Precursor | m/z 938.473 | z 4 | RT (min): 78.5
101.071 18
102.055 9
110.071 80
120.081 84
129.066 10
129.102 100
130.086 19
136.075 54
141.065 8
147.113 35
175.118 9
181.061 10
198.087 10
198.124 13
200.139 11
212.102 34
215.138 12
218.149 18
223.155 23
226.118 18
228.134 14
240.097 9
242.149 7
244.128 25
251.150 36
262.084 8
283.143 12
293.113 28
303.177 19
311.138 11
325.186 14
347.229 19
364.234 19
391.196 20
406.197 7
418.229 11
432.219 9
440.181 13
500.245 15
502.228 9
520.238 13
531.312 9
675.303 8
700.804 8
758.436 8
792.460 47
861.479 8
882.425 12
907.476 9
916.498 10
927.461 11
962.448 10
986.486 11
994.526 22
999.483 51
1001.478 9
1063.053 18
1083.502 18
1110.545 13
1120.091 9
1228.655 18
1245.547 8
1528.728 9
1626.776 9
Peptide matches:
#1 FN[+0.9840]KEQQNAFYEILHLPNLTEEQRN[+0.9840]GFIQSLK [0.80]
#2 other [0.20]
Labelled peaks:
* 101.071 = Imm-Q
* 102.055 = Imm-E
* 110.071 = Imm-H
* 120.081 = Imm-F
* 129.102 = y1-H2O+
* 130.086 = y1-NH3+
* 136.075 = Imm-Y
* 147.113 = y1+
* 325.186 = int(LPN)
* 347.229 = y3+
* 364.234 = int(ILH)
* 391.196 = b3+
* 406.197 = int(YEI)
* 440.181 = int(FYE)
* 502.228 = b4-H2O+
* 520.238 = b4+
* 700.804 = b11++
* 792.460 = y7+
* 882.425 = b14++
* 994.526 = y17++
* 1063.053 = y18++
* 1626.776 = b13+

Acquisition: Species: Mus musculus. Conditions of this sample: strain: Fh1-/- clone 1 cell line; material: cells; genotype: Fh1 knockout; treatment: normal IgG pull-down; time: 48 hours culture; extract: RIME immunoprecipitation, on-bead tryptic digest. The sample was digested using trypsin. Mass spectrometer Q Exactive HF, fragmentation HCD.